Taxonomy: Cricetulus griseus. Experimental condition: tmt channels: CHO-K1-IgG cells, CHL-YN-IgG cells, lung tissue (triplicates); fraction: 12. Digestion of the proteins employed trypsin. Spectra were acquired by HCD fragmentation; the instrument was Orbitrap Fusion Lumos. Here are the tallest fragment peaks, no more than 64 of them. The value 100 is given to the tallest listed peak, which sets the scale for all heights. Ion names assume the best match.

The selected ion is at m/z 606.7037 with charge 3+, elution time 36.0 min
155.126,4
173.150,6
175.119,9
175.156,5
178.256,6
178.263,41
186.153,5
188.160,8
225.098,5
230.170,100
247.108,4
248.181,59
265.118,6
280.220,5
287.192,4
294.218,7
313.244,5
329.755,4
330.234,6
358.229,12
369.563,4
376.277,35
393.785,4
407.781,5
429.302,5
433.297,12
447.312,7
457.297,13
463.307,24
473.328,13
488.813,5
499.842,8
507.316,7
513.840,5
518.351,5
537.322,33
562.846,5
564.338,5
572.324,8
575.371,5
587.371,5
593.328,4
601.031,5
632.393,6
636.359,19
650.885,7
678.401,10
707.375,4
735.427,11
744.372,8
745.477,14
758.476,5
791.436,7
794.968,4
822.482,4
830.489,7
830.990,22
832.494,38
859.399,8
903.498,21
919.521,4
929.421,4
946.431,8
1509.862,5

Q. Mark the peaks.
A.
376.28  y1 +K[+229.1629]
463.31  y2 +S
707.38  y4 +ED
903.50  y6 +PV
287.19  b1 +[+229.1629]-G
358.23  b2 +A
457.30  b3 +V
678.40  b9^2+
330.23  a2
429.30  a3
601.03  precursor-NH3^3+
230.17  cleaved tag

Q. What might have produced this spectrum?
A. [+229.1629]-GAVTK[+229.1629]PVEDSK[+229.1629] (prob. 0.99)

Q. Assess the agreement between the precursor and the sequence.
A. From the calculated m/z, 606.7028, an error of +1.4 ppm follows.